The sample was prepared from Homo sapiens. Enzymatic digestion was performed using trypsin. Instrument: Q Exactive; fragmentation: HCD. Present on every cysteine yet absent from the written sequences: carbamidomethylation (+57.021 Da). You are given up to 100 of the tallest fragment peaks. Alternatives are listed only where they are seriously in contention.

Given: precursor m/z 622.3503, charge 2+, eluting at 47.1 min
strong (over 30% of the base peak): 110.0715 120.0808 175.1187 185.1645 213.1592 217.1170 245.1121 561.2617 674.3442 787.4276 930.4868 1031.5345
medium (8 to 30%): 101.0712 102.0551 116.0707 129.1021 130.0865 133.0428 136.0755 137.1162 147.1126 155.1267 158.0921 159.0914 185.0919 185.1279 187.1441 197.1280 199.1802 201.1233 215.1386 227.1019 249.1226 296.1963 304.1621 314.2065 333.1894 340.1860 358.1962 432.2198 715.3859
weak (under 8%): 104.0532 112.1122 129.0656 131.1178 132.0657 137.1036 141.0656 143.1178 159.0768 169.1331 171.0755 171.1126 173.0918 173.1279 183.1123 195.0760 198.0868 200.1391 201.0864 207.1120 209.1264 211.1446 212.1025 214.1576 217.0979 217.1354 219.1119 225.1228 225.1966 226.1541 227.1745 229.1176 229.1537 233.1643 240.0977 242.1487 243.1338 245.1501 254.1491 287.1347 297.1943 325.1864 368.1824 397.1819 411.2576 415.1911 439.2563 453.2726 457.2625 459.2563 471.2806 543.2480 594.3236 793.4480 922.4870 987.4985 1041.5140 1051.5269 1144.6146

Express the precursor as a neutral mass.
That works out to 1242.686 Da: (m/z − 1.00728) × 2.

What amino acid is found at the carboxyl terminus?
Arginine, i.e. R.

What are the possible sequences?
VLTE[Methyl]LLEQER
Assignment confidence: 90%
Competing matches: none found

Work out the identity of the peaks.
y1 (175.1187); y2 (304.1621); y3 (432.2198); y4 (561.2617); y5 (674.3442); y6 (787.4276); y7 (930.4868); y8 (1031.5345); y9 (1144.6146); b2 (213.1592); b3 (314.2065); b4 (457.2625); y1-NH3 (158.0921); y2-NH3 (287.1347); y3-NH3 (415.1911); y4-H2O (543.2480); b3-H2O (296.1963); b4-H2O (439.2563); a2 (185.1645); int LT-CO (187.1441); int LT-H2O (197.1280); int LL-CO (199.1802); int LT (215.1386); int TE[Methyl]-CO (217.1170); int LE-H2O (225.1228); int TE[Methyl]-H2O (227.1019); int LL (227.1745); int LE (243.1338); int TE[Methyl] (245.1121); int LTE[Methyl]-H2O (340.1860); int LTE[Methyl] (358.1962); int LTE[Methyl]L (471.2806); imm Q (101.0712); imm E (102.0551)

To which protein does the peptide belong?
Treacle protein (TCOF1, Q13428), residues 1318 to 1327.

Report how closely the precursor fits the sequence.
We calculate m/z 622.3483, so the error is +3.3 ppm.